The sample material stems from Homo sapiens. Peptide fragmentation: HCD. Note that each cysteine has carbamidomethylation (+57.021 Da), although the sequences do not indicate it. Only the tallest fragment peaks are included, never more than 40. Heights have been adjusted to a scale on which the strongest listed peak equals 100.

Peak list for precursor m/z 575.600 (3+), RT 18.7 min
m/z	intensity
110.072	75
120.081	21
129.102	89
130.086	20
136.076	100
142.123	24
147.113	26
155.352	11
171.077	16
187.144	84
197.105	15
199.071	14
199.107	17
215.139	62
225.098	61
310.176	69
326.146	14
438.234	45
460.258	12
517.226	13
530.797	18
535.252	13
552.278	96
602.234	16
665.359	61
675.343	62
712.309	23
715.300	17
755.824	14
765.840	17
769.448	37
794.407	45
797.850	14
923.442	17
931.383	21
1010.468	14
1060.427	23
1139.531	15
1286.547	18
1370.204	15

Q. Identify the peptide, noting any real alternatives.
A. ITSHM[Oxidation]ESEELNGAYK 99%

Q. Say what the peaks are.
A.
147.113 → y1
310.176 → y2
438.234 → y4
552.278 → y5
665.359 → y6
794.407 → y7
923.442 → y8
1010.468 → y9
1139.531 → y10
1286.547 → y11
712.309 → y12²⁺
755.824 → y13²⁺
215.139 → b2
715.300 → b6
931.383 → b8
1060.427 → b9
129.102 → y1-H2O
130.086 → y1-NH3
535.252 → y5-NH3
797.850 → y14-NH3²⁺
187.144 → a2
197.105 → int. SH-CO
225.098 → int. SH
326.146 → int. TSH
110.072 → imm(H)
136.076 → imm(Y)

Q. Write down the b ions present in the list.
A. b2, b6, b8 and b9.

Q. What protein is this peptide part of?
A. Osteopontin (SPP1, P10451), residues 189 to 203.

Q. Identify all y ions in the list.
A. y1, y2, y4, y5, y6, y7, y8, y9, y10, y11, y12 and y13.